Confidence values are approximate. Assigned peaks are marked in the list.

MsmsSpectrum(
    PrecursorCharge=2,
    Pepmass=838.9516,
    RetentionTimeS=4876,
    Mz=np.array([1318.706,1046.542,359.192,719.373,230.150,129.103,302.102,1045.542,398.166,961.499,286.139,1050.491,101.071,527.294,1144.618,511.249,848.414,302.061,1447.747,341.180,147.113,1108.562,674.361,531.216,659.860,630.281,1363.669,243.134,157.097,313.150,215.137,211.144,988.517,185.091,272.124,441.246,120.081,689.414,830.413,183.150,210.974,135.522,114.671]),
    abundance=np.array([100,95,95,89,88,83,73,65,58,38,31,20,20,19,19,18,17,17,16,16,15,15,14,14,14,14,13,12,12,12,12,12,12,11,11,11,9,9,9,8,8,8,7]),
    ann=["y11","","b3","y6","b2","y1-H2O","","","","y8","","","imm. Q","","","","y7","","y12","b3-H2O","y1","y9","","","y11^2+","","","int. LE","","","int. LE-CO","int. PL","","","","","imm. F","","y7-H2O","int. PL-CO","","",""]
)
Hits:
- TKEPLFLEPAFQEK 99%
Modifications: none
Calculated mass: 1675.8821 Da
Intensity explained: 54%
Organism: Liquorilactobacillus hordei

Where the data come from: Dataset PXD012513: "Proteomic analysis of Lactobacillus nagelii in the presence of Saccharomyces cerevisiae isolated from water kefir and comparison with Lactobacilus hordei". Sample details: organism: Liquorilactobacillus hordei; strain: TMW 1.1822; material: whole culture cells; treatment: none (single culture); time: 10 hour; medium: water kefir medium. Proteins were proteolysed with trypsin. Spectra were acquired by HCD fragmentation; the instrument was Q Exactive HF.